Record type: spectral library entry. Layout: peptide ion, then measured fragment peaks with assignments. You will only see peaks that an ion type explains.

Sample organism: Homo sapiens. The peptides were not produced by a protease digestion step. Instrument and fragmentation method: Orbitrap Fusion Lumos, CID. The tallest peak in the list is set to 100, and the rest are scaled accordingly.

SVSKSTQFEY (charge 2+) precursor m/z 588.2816
182.082   14% <y1>
187.108   4% <b2>
216.134   6% <internal-SK>
249.124   4% <internal-FE-CO>
274.140   3% <b3>
277.119   18% <internal-FE>
293.114   25% <y2-H2O>
311.124   3% <y2>
402.235   16% <b4>
458.193   60% <y3>
488.741   20% <b9-H2O^2+>
489.268   7% <b5>
497.747   45% <b9^2+>
568.242   6% <y4-H2O>
687.300   3% <y5>
700.363   3% <b7-H2O>
718.375   94% <b7>
756.321   7% <y6-H2O>
774.335   14% <y6>
865.445   42% <b8>
902.428   8% <y7>
971.449   7% <y8-H2O>
989.460   87% <y8>
994.486   100% <b9>
Confidence: near certain

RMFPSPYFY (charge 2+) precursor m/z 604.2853
182.081   11% <y1>
329.150   32% <y2>
435.218   30% <b3>
440.214   11% <b7^2+>
504.741   7% <b8-H2O^2+>
513.748   88% <b8^2+>
589.265   26% <y4>
619.304   39% <b5>
773.355   22% <y6>
879.420   81% <b7>
1026.490   100% <b8>
Confidence: near certain